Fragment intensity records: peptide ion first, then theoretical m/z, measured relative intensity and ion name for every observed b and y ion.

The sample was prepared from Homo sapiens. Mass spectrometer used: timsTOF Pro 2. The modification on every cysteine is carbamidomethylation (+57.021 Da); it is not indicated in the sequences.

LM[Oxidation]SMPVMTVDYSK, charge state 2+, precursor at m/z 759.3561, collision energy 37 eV
{261.1267, 62}[b2]  {348.1588, 57}[b3]  {397.2082, 41}[y3]
{479.1992, 42}[b4]  {512.2351, 100}[y4]  {576.2520, 39}[b5]
{611.3035, 35}[y5]  {675.3204, 29}[b6]  {712.3512, 46}[y6]
{806.3609, 24}[b7]  {843.3917, 20}[y7]  {1039.5128, 42}[y9]
{1170.5533, 20}[y10]  {1257.5853, 33}[y11]

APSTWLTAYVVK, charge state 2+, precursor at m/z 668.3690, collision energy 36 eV
{246.1812, 33}[y2]  {256.1292, 35}[b3]  {345.2496, 23}[y3]
{357.1768, 57}[b4]  {508.3130, 22}[y4]  {543.2562, 22}[b5]
{579.3501, 47}[y5]  {656.3402, 37}[b6]  {680.3978, 100}[y6]
{793.4818, 38}[y7]  {828.4250, 23}[b8]  {979.5612, 23}[y8]
{991.4883, 26}[b9]  {1080.6088, 3}[y9]  {1167.6409, 31}[y10]
{1189.6252, 19}[b11]

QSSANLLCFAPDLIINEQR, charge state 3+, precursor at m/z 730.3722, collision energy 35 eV
{303.1775, 100}[y2]  {432.2201, 53}[y3]  {546.2631, 67}[y4]
{549.3011, 12}[y9++]  {584.8196, 29}[y10++]  {601.2940, 26}[b6]
{659.3471, 58}[y5]  {714.3781, 56}[b7]  {738.3692, 67}[y12++]
{772.4312, 40}[y6]  {874.4088, 49}[b8]  {885.5153, 33}[y7]
{1000.5422, 55}[y8]  {1021.4772, 61}[b9]  {1092.5143, 59}[b10]
{1097.5950, 93}[y9]  {1168.6321, 55}[y10]  {1304.5940, 31}[b12]

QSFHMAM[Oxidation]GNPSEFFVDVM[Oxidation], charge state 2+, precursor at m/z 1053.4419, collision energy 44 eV
{380.1486, 99}[y3]  {479.2170, 46}[y4]  {626.2854, 14}[y5]
{631.2657, 7}[b5]  {773.3538, 80}[y6]  {989.4285, 55}[y8]
{1086.4812, 43}[y9]  {1333.5300, 100}[b12]

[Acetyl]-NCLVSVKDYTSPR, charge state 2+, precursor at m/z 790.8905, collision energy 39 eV
{430.1755, 87}[b3]  {460.2514, 48}[y4]  {529.2439, 47}[b4]
{616.2759, 74}[b5]  {866.4366, 20}[y7]  {965.5051, 75}[y8]
{1052.5371, 100}[y9]  {1151.6055, 30}[y10]  {1406.6620, 35}[b12]